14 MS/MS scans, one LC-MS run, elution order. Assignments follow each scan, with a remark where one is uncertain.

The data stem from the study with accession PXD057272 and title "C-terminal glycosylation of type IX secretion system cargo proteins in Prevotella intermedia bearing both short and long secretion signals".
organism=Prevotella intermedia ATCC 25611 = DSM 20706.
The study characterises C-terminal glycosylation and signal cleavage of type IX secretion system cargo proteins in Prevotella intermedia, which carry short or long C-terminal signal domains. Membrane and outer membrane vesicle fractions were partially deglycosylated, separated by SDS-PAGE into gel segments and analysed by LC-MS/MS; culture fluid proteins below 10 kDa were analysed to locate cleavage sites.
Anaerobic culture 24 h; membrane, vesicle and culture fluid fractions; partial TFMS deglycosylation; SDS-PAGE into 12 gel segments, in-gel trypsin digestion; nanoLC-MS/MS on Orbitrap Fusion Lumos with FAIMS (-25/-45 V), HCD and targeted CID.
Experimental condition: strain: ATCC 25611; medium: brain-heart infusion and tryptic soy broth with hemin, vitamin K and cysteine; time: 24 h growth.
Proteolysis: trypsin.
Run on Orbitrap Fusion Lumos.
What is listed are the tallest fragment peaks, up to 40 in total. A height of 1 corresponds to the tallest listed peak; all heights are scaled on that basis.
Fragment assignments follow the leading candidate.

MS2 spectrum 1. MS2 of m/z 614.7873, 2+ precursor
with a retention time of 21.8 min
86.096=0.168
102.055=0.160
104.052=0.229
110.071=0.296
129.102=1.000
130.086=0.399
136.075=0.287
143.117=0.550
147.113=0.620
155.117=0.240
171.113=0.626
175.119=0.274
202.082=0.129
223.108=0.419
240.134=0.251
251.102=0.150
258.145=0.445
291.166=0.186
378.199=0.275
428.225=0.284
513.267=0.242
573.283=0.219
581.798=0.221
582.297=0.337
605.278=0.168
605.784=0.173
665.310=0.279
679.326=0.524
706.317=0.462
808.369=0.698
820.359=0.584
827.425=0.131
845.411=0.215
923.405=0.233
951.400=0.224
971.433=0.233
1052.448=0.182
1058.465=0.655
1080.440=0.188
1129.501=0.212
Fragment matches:
ion	m/z
y1 +K	147.11
y3 +SG	291.17
y4 +S	378.20
y7 +GTE(+14.02)	679.33
y8 +E	808.37
y9 +Y	971.43
y10 +S	1058.47
y11 +A	1129.50
b2 +VA	171.11
b3 +S	258.15
y1-18	129.10
y1-17	130.09
y6-17	605.28
b3-18	240.13
a2	143.12
p-18(2+)	605.78
int(SY-28)	223.11
int(SY)	251.10
Imm-E	102.06
Imm-Y	136.08
Best match: VASYEGTE(+14.02)SSGK
Confidence in the match: likely
Could also be: VASYE(+14.02)GTESSGK [long shot]
Observed mass: 1227.560 Da

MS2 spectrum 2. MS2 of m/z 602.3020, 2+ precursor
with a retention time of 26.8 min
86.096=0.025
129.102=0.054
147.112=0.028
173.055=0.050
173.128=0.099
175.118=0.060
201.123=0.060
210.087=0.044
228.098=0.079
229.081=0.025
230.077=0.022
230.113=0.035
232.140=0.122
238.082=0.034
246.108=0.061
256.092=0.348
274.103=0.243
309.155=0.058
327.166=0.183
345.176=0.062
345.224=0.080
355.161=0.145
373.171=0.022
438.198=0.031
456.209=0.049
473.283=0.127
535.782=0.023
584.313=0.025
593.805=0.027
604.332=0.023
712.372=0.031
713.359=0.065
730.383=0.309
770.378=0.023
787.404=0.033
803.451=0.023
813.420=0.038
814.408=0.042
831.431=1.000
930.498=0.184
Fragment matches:
ion	m/z
y1 +R	175.12
y2 +G	232.14
y3 +L	345.22
y4 +Q	473.28
y6 +QE	730.38
y7 +T	831.43
y8 +V	930.50
b2 +N(+0.98)G	173.06
b3 +T	274.10
b4 +V	373.17
y5-18	584.31
y6-18	712.37
y6-17	713.36
y7-18	813.42
y7-17	814.41
y10-18(2+)	535.78
b3-18	256.09
b4-18	355.16
b5-18	456.21
a3	246.11
a4	345.18
int(TV-28)	173.13
int(TV)	201.12
int(TQ)	230.11
Imm-L/I	86.10
Best match: N(+0.98)GTVTQEQLGR
Confidence in the match: near certain
Could also be: none close
Theoretical neutral mass: 1202.5891 Da
Error: +0.3 ppm
Observed mass: 1202.589 Da

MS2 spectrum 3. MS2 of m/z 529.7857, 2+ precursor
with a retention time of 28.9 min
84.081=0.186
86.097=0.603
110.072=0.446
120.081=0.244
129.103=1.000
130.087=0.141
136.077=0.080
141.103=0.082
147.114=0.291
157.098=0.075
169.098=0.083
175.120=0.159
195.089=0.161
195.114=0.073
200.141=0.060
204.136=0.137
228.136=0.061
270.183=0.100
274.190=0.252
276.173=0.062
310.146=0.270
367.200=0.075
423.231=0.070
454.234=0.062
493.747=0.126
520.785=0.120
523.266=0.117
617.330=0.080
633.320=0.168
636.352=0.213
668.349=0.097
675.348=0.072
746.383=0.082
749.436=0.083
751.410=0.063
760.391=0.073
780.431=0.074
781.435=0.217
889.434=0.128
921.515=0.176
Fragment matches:
ion	m/z
y1 +K	147.11
y2 +M(+31.99)	310.15
y3 +L	423.23
y6 +TNL	751.41
y8 +GI	921.52
b2 +HG	195.09
b5 +ITN	523.27
b6 +L	636.35
b7 +L	749.44
y1-18	129.10
y1-17	130.09
y6-18(2+)	367.20
p-18(2+)	520.79
int(NL-28)	200.14
int(NL)	228.14
Imm-K-17	84.08
Imm-L/I	86.10
Imm-H	110.07
Best match: HGITNLLM(+31.99)K
Confidence in the match: very likely
Could also be: none close
Theoretical neutral mass: 1057.5590 Da
Error: -2.0 ppm
Observed mass: 1057.557 Da

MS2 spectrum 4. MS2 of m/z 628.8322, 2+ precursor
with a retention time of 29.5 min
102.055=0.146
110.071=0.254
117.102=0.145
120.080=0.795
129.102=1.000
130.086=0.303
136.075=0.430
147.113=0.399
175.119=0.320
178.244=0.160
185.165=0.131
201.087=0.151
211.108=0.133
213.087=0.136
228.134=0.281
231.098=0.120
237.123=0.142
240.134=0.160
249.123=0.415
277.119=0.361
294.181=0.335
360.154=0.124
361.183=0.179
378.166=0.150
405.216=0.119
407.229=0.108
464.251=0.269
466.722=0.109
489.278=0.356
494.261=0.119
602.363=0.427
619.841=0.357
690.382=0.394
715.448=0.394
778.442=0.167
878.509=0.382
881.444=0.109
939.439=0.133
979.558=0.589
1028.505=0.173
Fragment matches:
ion	m/z
y1 +R	175.12
y3 +GE	361.18
y4 +K	489.28
y5 +I	602.36
y6 +I	715.45
y7 +Y	878.51
y8 +T	979.56
b2 +FE	277.12
b3 +T	378.17
b3-18	360.15
a2	249.12
int(ET-18)	213.09
int(ET)	231.10
Imm-E	102.06
Imm-F	120.08
Imm-Y	136.08
Best match: FETYIIKGER picked at isotope +1
Confidence in the match: very likely
Could also be: none close
Theoretical neutral mass: 1254.6608 Da
Observed mass: 1255.650 Da (M+1 peak)

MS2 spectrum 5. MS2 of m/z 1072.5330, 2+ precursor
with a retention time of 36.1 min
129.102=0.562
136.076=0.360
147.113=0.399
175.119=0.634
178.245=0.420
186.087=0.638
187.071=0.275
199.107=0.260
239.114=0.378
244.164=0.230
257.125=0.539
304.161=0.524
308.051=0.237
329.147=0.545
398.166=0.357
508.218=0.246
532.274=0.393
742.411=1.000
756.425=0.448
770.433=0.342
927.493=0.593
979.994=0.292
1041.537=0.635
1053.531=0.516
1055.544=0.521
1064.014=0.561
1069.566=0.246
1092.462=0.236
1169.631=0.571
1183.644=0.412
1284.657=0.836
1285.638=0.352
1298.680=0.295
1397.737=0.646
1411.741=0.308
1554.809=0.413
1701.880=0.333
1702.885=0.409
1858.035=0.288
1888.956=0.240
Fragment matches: no assignments
Best match: no confident match
Observed mass: 2143.051 Da

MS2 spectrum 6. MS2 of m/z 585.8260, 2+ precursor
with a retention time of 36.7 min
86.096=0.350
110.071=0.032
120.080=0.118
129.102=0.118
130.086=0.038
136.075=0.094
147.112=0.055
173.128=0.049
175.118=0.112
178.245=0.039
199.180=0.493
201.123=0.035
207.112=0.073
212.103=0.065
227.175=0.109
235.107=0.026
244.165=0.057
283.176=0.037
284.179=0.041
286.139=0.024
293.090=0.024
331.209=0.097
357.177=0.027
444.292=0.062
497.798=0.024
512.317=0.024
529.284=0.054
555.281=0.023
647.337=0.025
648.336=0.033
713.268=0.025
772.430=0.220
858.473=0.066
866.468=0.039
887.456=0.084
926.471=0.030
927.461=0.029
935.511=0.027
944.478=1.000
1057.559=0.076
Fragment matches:
ion	m/z
y1 +R	175.12
y3 +GV	331.21
y4 +L	444.29
y7 +GQE(+14.02)	772.43
y8 +D	887.46
y9 +G	944.48
y10 +L	1057.56
y10(2+)	529.28
b2 +LL	227.18
y9-18	926.47
a2	199.18
int(LGD)	286.14
Imm-L/I	86.10
Best match: LLGDGQE(+14.02)LGVR
Confidence in the match: very likely
Could also be: none close
Theoretical neutral mass: 1169.6404 Da
Error: -2.6 ppm
Observed mass: 1169.637 Da

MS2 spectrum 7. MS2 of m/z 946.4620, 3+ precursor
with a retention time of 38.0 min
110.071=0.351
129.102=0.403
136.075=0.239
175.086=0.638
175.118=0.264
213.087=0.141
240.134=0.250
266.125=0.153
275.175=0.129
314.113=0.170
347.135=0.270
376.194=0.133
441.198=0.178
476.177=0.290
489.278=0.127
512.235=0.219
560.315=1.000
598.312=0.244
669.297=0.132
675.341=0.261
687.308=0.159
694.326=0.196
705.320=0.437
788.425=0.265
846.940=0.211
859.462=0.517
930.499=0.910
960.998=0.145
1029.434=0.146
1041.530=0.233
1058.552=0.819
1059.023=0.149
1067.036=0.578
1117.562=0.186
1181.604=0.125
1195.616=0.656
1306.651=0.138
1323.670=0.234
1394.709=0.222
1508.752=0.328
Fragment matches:
ion	m/z
y1 +R	175.12
y3 +NS	376.19
y4 +L	489.28
y5 +A	560.32
y6 +D	675.34
y7 +L	788.43
y8 +A	859.46
y9 +A	930.50
y10 +Q	1058.55
y11 +H	1195.62
y11(2+)	598.31
y12 +Q	1323.67
y13 +A	1394.71
y14 +N	1508.75
y16(2+) +AI	846.94
y18(2+) +LD	961.00
y20(2+) +PD	1067.04
y21(2+) +T	1117.56
y22(2+) +K	1181.60
b3 +SGW(+15.99)	347.14
b4 +E	476.18
b6 +KT	705.32
y10-17	1041.53
y12-17	1306.65
b6-18	687.31
int(PD)	213.09
int(QH)	266.13
int(PDLD)	441.20
int(PDLDA)	512.24
Imm-H	110.07
Best match: SGW(+15.99)EKTPDLDAINAQHQAALDALNSR
Confidence in the match: likely
Could also be: none close
Observed mass: 2836.364 Da

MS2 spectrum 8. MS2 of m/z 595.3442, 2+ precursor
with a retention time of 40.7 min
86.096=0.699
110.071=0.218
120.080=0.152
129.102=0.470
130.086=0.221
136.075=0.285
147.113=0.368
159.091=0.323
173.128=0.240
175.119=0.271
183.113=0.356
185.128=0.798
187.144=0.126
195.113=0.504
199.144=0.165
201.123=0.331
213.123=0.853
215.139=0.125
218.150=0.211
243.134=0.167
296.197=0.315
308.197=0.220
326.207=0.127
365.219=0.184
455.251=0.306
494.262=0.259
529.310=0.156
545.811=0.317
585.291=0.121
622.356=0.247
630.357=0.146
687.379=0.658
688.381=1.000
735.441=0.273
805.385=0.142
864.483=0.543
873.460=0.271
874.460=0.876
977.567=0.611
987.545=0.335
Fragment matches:
ion	m/z
y1 +K	147.11
y2 +A	218.15
y3 +F	365.22
y4 +E	494.26
y5 +K	622.36
y6 +I	735.44
y7 +E	864.48
y8 +I	977.57
b2 +(+26.02)-VS	213.12
b3 +I	326.21
b4 +E	455.25
y1-18	129.10
y1-17	130.09
y2-17	201.12
b2-18	195.11
b3-18	308.20
a2	185.13
int(IE-28)	215.14
int(IE)	243.13
Imm-L/I	86.10
Imm-F	120.08
Best match: (+26.02)-VSIEIKEFAK
Confidence in the match: likely
Could also be: none close
Observed mass: 1188.674 Da

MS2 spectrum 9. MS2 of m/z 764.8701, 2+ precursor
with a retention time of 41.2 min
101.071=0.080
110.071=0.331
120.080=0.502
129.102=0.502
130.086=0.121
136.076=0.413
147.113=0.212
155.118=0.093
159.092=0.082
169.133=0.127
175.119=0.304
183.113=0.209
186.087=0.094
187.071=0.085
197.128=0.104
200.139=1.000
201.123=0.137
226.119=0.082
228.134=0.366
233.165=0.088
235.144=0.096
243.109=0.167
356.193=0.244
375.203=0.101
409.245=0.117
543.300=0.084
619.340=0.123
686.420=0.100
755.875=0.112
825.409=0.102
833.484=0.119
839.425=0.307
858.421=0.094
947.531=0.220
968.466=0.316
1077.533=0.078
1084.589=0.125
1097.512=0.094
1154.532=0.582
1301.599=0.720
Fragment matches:
ion	m/z
y1 +R	175.12
y5	619.34
y7 +GY	839.43
y8 +E	968.47
y9 +E	1097.51
y10 +G	1154.53
y11 +F	1301.60
b2 +NI	228.13
b3 +F	375.20
a2	200.14
int(GE)	187.07
Imm-F	120.08
Imm-Y	136.08
Best match: NIFGEEGYSTIE(+14.02)R
Confidence in the match: very likely
Could also be: none close
Theoretical neutral mass: 1527.7205 Da
Error: +3.3 ppm
Observed mass: 1527.726 Da

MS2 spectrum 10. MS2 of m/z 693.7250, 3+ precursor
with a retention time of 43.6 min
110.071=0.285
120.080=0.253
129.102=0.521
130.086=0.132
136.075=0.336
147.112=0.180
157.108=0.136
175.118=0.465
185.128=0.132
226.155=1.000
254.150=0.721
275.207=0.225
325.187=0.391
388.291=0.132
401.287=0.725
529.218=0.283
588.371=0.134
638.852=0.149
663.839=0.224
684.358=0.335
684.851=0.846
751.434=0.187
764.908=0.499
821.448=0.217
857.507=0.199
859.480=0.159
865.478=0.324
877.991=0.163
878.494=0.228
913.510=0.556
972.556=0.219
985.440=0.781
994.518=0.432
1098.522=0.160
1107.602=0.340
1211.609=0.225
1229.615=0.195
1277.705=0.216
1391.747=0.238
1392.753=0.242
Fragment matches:
ion	m/z
y1 +K	147.11
y2 +K	275.21
y3 +I	388.29
y5 +AE	588.37
y6 +Y	751.43
y7 +N	865.48
y8 +E	994.52
y9 +I	1107.60
y11 +GI	1277.71
y12 +N	1391.75
y13(2+) +H	764.91
y14(2+) +I	821.45
y15(2+) +I	877.99
y16(2+) +A	913.51
b2 +(+26.02)-NL	254.15
b3 +A	325.19
b8	859.48
b9 +I	972.56
y1-18	129.10
y1-17	130.09
a2	226.16
int(LA)	185.13
Imm-H	110.07
Imm-Y	136.08
y15(2+)+i	878.49
y12+i	1392.75
Best match: (+26.02)-NLAIIHNGIIENYAEIKK
Confidence in the match: likely
Could also be: none close
Observed mass: 2078.153 Da

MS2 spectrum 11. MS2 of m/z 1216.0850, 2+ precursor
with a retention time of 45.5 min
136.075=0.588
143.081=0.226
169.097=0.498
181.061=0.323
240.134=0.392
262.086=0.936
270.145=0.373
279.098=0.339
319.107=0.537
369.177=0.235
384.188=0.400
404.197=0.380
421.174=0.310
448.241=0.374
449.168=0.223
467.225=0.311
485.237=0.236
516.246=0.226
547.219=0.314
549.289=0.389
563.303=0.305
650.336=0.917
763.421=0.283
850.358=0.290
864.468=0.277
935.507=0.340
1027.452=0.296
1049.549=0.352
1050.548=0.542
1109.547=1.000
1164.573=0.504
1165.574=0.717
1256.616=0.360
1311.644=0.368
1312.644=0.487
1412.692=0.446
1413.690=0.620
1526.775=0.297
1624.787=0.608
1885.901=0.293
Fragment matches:
ion	m/z
y4	448.24
y5 +T	549.29
y6 +T	650.34
y7 +I	763.42
y8 +T	864.47
y9 +A	935.51
y10 +N	1049.55
y11 +D	1164.57
y12 +F	1311.64
y13 +T	1412.69
b2 +AA	143.08
b4 +YD	421.17
int(PAT)	270.15
int(PATN)	384.19
int(PATNT)	485.24
Imm-Y	136.08
y10+i	1050.55
y11+i	1165.57
y12+i	1312.64
y13+i	1413.69
Best match: AAYDPATNTLTFDNATITTTAEK picked at isotope +1
Confidence in the match: likely
Could also be: AAYDPATN(+0.98)TLTFDNATITTTAEK [long shot]
Observed mass: 2430.155 Da (M+1 peak)

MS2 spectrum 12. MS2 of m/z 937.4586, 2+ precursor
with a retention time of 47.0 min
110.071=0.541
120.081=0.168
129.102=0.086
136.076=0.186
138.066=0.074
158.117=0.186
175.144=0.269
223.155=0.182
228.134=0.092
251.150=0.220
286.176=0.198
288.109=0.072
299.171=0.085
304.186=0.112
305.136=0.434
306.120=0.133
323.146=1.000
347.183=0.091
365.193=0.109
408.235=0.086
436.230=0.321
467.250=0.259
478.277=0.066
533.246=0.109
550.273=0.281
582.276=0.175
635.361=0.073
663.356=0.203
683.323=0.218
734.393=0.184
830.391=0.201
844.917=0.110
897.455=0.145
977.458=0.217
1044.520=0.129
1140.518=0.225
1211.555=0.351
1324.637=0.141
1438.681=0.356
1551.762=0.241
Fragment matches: no assignments
Best match: unknown
Observed mass: 1872.903 Da

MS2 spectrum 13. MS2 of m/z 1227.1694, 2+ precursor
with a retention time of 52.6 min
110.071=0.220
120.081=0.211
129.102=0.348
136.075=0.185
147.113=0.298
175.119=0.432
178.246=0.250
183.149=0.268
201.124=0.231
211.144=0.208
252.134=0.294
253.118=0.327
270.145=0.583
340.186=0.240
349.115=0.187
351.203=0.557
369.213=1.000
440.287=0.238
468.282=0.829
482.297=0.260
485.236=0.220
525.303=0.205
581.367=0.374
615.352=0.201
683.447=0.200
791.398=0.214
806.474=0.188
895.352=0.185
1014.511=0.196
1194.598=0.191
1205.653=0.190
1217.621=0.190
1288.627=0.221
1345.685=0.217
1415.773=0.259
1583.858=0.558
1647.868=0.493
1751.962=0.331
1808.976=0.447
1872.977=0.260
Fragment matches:
ion	m/z
y1 +K	147.11
y15	1647.87
y18 +GPA	1872.98
b2 +(+26.02)-DK	270.15
b3 +V	369.21
b4 +V	468.28
b5 +I	581.37
b8 +GPA	806.47
y1-18	129.10
y7-64	683.45
y13-64	1415.77
y15-64	1583.86
y17-64	1751.96
y18-64	1808.98
b2-18	252.13
b2-17	253.12
b3-18	351.20
a4	440.29
int(PI-28)	183.15
int(PI)	211.14
Imm-Y	136.08
Best match: (+26.02)-DKVVIGPAPAPITEYELM(+15.99)IAGVK
Confidence in the match: long shot
Could also be: none close
Observed mass: 2452.324 Da

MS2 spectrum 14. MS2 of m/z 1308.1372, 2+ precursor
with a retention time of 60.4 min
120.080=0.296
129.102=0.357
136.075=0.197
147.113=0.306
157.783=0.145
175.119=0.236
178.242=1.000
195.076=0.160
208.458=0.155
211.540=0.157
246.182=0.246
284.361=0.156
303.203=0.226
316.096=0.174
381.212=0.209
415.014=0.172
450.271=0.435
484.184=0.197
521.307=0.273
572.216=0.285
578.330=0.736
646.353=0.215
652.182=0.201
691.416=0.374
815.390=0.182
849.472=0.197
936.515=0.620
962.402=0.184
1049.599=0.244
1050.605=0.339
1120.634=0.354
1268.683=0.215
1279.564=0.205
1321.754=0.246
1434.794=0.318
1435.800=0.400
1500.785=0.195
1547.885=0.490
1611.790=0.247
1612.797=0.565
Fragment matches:
ion	m/z
y1 +K	147.11
y2 +V	246.18
y3 +G	303.20
y4 +F	450.27
y5 +A	521.31
y6 +G	578.33
y7 +L	691.42
y10 +SSA	936.52
y11 +L	1049.60
y12 +A	1120.63
y15 +NSL	1434.79
y16 +I	1547.89
y1-18	129.10
b6-64	572.22
Imm-F	120.08
y11+i	1050.61
y15+i	1435.80
Best match: GDQM(+15.99)GMC(+57.02)ATVINSLALSSALGAFGVK picked at isotope +1
Confidence in the match: toss-up
Could also be: GDQMGM(+15.99)C(+57.02)ATVINSLALSSALGAFGVK picked at isotope +1 [toss-up]
Observed mass: 2614.260 Da (M+1 peak)